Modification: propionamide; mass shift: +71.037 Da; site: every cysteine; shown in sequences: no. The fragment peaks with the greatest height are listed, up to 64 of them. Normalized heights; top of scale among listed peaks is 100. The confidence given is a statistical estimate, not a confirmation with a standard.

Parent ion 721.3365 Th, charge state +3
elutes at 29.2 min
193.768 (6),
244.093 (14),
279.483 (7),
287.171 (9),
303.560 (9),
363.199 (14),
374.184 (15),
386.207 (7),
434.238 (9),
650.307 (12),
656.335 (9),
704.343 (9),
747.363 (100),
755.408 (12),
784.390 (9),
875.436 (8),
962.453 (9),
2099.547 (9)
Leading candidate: ASGVAQAAVDQSDSQPSEASTR (0.90)
Mods: none
Theoretical neutral mass: 2160.9883 Da
Precursor error: -0.3 ppm
Protein's organism: Bos taurus
Residues the ladder does not order: A1-A5, Q6-A8, D10-D13, S17-E18, S20-R22
Interpreted peaks:
mz,ion
244.093,internal-DQ
363.199,y3
374.184,y7^2
386.207,b5
434.238,y4
650.307,y6
656.335,b8
747.363,y7
755.408,b9
875.436,y8
962.453,y9

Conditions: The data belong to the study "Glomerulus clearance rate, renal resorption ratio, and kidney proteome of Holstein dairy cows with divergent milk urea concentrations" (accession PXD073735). Species: Bos taurus. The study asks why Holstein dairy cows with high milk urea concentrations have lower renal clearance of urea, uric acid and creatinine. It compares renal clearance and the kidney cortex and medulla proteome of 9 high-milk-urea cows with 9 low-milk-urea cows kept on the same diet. Conditions of this sample: strain: German Holstein; material: kidney cortex and medulla; medium: total mixed ration, 15% crude protein. Proteolysis was carried out with trypsin. Run on Q Exactive HF.